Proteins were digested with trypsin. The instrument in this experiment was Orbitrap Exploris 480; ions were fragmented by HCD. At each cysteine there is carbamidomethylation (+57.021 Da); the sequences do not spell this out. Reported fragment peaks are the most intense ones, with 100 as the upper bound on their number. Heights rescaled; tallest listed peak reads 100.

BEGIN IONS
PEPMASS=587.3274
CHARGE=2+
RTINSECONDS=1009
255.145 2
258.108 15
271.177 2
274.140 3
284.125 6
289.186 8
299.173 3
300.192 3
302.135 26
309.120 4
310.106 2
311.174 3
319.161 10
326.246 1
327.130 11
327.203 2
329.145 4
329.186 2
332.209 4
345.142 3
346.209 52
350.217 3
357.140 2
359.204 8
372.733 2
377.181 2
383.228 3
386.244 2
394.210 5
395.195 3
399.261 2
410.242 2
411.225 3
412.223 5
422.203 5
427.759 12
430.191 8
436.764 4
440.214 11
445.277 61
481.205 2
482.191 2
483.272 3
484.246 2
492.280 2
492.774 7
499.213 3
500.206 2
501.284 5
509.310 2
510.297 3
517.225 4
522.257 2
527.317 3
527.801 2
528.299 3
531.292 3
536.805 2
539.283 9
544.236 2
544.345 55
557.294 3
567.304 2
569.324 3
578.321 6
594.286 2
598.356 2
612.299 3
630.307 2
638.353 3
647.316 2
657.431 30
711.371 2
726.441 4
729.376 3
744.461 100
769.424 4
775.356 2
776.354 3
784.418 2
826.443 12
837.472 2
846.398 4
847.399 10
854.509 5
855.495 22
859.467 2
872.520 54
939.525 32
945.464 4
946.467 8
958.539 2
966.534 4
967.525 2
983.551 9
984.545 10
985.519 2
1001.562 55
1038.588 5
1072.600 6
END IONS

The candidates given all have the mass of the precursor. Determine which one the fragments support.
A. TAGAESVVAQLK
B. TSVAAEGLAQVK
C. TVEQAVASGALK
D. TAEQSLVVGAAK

The answer is TAEQSLVVGAAK, option D.

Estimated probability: 99%
Peak assignments: 258.108 internal EQ, 271.177 y3-H2O, 274.140 a3, 284.125 b3-H2O, 289.186 y3, 299.173 internal VGAA, 300.192 internal SLV, 302.135 b3, 327.130 internal EQS-H2O, 327.203 internal VVGA, 329.145 internal AEQ, 329.186 y4-NH3, 345.142 internal EQS, 346.209 y4, 372.733 y8(2+), 399.261 internal SLVV, 427.759 y9-H2O(2+), 430.191 b4, 436.764 y9(2+), 445.277 y5, 492.280 y10-H2O(2+), 492.774 y10-NH3(2+), 499.213 b5-H2O, 501.284 y10(2+), 517.225 b5, 527.317 y6-NH3, 527.801 y11-H2O(2+), 528.299 y11-H2O(2+) iso1, 536.805 y11(2+), 544.345 y6, 578.321 parent-H2O(2+), 612.299 b6-H2O, 630.307 b6, 657.431 y7, 711.371 b7-H2O, 729.376 b7, 744.461 y8, 854.509 y9-H2O, 855.495 y9-NH3, 872.520 y9, 983.551 y10-H2O, 984.545 y10-NH3, 1001.562 y10, 1072.600 y11